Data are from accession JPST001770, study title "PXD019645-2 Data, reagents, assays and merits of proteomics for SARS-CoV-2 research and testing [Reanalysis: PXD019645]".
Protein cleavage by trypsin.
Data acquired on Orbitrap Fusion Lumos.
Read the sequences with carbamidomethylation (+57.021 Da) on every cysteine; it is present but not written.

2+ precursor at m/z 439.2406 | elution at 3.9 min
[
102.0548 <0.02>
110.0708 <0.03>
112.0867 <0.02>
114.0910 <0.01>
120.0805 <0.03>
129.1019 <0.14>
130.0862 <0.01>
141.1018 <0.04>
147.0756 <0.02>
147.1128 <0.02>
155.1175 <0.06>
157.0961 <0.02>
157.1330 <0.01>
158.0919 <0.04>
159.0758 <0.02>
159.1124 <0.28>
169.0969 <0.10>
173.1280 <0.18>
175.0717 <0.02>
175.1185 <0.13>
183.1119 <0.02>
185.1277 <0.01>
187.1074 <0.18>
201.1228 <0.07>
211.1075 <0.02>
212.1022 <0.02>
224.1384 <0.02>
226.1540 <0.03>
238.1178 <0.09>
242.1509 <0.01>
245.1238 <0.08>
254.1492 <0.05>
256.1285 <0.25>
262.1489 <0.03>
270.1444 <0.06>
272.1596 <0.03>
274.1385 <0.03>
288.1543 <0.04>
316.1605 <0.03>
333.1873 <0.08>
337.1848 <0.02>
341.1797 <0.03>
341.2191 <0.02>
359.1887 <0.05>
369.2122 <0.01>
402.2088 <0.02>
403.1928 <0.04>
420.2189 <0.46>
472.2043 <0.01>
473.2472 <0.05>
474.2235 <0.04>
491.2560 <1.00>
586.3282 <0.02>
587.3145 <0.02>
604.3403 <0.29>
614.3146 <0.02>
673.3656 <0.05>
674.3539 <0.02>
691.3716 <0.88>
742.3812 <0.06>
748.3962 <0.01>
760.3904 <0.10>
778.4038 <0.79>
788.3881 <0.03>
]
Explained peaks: 175.1185 y1 +R | 262.1489 y2 +S | 333.1873 y3 +A | 420.2189 y4 +S | 491.2560 y5 +A | 604.3403 y6 +L | 691.3716 y7 +S | 778.4038 y8 +S | 187.1074 b2 +VS | 274.1385 b3 +S | 158.0919 y1-NH3 | 245.1238 y2-NH3 | 316.1605 y3-NH3 | 402.2088 y4-H2O | 403.1928 y4-NH3 | 473.2472 y5-H2O | 586.3282 y6-H2O | 587.3145 y6-NH3 | 673.3656 y7-H2O | 337.1848 y7-H2O++ | 760.3904 y8-H2O | 169.0969 b2-H2O | 256.1285 b3-H2O | 369.2122 b4-H2O | 159.1124 a2 | 147.0756 int SS-CO | 157.1330 int LA-CO | 159.0758 int AS | 173.1280 int SL-CO | 175.0717 int SS | 183.1119 int SL-H2O | 185.1277 int LA | 201.1228 int SL | 254.1492 int SLA-H2O | 270.1444 int SSL-H2O | 272.1596 int SLA | 288.1543 int SSL | 359.1887 int SSLA | 112.0867 immonium R-NH3
Hits:
- VSSLASASR	almost certain, 99%
Modified residues: none
Calculated monoisotopic mass: 876.4665 Da
Error: +0.2 ppm
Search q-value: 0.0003
Observed mass: 876.467 Da